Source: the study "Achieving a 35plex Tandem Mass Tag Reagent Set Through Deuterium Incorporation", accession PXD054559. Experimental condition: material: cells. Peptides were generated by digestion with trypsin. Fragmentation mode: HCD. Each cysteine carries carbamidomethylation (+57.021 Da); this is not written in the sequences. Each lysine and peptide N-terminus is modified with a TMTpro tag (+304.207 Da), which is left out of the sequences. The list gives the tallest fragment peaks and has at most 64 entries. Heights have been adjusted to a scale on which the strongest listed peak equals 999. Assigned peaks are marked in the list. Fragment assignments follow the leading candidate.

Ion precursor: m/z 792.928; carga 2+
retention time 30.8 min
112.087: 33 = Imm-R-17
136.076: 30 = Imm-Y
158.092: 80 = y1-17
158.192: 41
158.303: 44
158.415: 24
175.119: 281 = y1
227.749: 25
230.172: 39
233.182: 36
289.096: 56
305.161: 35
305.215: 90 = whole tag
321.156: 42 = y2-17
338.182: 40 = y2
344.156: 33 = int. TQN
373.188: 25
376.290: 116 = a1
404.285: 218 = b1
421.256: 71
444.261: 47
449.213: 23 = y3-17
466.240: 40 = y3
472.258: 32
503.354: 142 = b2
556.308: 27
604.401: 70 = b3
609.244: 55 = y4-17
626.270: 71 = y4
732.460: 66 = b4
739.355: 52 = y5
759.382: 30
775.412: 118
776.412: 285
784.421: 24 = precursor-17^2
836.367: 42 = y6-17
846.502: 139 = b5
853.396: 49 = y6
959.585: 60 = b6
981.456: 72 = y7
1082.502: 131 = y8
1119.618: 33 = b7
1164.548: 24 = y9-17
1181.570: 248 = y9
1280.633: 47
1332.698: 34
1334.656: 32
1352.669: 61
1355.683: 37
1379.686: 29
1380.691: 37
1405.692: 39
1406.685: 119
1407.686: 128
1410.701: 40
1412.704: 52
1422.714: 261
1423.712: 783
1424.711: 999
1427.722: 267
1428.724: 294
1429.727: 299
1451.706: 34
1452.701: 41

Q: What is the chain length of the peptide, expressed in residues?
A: Length: 10 residues.

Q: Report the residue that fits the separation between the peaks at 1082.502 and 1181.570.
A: The distance between the peaks is 99.068, which fits the residue mass of valine (V), 99.068.

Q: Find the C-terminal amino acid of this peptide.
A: Arginine (R).

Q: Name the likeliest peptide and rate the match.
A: VVTQNICQYR
Confidence in the match: very strong

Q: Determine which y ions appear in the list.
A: y1, y2, y3, y4, y5, y6, y7, y8 and y9.

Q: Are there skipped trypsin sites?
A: No site was missed.